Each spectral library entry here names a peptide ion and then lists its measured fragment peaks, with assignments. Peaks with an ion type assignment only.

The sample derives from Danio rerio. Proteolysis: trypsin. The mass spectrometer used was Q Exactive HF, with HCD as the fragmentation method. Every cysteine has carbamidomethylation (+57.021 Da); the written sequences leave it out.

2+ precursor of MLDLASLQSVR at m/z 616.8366
175.119, 197 y1
217.137, 779 a2
245.133, 197 b2
360.158, 450 b3
689.396, 472 y6
760.437, 734 y7
873.508, 278 y8
988.540, 999 y9
ID confidence: 0.99